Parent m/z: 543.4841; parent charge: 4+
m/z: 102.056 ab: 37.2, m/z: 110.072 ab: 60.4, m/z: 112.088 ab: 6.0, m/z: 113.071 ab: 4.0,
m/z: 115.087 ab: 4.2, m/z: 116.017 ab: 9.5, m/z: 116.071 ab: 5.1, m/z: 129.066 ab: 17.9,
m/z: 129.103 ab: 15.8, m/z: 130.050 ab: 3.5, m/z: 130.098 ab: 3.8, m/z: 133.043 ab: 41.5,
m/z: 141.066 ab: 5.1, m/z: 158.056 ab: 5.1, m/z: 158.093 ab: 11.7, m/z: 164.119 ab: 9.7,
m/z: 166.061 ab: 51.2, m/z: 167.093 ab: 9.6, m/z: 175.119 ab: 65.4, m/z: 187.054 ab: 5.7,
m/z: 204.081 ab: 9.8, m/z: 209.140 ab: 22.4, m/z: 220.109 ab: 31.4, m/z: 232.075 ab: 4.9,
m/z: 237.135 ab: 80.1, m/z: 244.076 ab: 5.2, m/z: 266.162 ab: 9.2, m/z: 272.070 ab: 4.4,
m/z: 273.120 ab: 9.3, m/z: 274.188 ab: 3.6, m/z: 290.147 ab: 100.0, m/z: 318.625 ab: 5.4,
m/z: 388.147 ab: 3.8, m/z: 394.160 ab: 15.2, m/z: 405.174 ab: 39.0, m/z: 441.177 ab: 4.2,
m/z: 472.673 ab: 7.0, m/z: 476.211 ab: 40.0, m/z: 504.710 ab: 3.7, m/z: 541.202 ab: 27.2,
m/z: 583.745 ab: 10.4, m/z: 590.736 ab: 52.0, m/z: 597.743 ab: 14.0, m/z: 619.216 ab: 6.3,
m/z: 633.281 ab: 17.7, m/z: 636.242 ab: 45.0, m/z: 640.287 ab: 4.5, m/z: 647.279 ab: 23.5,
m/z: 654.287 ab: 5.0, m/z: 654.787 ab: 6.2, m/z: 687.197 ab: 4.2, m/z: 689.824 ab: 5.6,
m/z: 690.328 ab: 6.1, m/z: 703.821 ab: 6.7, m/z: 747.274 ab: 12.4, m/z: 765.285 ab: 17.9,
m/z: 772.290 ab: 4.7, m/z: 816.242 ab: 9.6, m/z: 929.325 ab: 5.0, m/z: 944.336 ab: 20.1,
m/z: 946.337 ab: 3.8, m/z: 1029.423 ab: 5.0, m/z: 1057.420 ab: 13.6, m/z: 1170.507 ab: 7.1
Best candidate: VHKEC(cam)C(cam)H(cam)GDLLEC(cam)ADDR
Confidence: 35%
Also possible: VHK(cam)EC(cam)C(cam)HGDLLEC(cam)ADDR [15%]; VHKE(cam)C(cam)C(cam)HGDLLEC(cam)ADDR [10%]; VHKEC(cam)C(cam)HGD(cam)LLEC(cam)ADDR [10%]; something unlisted [30%]
Localization is not certain.
Assigned peaks under the best match: y1 (175.119) | y2 (290.147) | y3 (405.174) | y4 (476.211) | y5 (636.242) | y5 2+ (318.625) | y6 (765.285) | b2 (237.135) | b7 2+ (504.710) | b9 2+ (590.736) | b9 3+ (394.160) | b10 2+ (647.279) | b11 2+ (703.821) | y1-NH3 (158.093) | y2-NH3 (273.120) | y3-NH3 (388.147) | y5-NH3 (619.216) | y6-H2O (747.274) | a2 (209.140) | int C(cam)A-CO (204.081) | int C(cam)A (232.075) | int HK (266.162) | imm(E) (102.056) | imm(H) (110.072) | imm(R-NH3) (112.088) | imm(C(cam)) (133.043)

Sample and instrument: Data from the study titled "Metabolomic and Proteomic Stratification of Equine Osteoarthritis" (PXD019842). This one is from Equus caballus. Recorded for this sample: material: synovial fluid; extract: native (no depletion). Proteolytic enzyme: trypsin. Data acquired on Q Exactive.